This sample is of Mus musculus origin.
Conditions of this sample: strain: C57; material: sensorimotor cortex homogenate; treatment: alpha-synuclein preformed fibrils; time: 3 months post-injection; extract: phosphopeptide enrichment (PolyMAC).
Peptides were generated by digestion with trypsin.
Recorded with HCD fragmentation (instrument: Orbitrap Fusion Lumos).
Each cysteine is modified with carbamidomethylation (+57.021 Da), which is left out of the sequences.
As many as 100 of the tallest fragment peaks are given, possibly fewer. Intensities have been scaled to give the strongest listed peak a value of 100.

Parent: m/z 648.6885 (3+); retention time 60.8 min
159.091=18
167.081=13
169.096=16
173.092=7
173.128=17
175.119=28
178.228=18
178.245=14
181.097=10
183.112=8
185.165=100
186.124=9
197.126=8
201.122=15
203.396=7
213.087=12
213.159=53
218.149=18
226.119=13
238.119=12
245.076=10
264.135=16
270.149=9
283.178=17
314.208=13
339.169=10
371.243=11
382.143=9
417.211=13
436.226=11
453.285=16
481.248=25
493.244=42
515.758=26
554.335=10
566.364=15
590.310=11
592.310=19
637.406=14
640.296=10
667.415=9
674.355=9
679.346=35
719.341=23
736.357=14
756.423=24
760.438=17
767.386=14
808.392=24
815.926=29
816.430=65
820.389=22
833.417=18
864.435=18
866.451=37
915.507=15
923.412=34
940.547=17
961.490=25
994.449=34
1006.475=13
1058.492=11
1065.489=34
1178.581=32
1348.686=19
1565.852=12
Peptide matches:
  IVTPGKGILAADESVGSMAK, 99%
Molecular formula: C84H146N22O28S
Theoretical neutral mass: 1943.0398 Da
Mass error: +2.0 ppm
Bonds covered: 13 of 19
From protein: Fructose-bisphosphate aldolase C (Aldoc, P05063)
Residues: 23-42
Protein's organism: Mus musculus
Neutral mass: 1943.044 Da
Order not shown by the fragments: I1-V2, P4-K6, G7-I8, S17-M18, A19-K20
Fragment ions: y2 = 218.149 | y4 = 436.226 | y5 = 493.244 | y6 = 592.310 | y7 = 679.346 | y8 = 808.392 | y9 = 923.412 | y10 = 994.449 | y11 = 1065.489 | y12 = 1178.581 | y14 = 1348.686 | y17²⁺ = 815.926 | y18²⁺ = 866.451 | b2 = 213.159 | b3 = 314.208 | y2-NH3 = 201.122 | y5-H2O²⁺ = 238.119 | a2 = 185.165 | internal GK = 186.124 | internal DE = 245.076 | internal PGK = 283.178 | internal PGKGI = 453.285 | internal PGKGIL = 566.364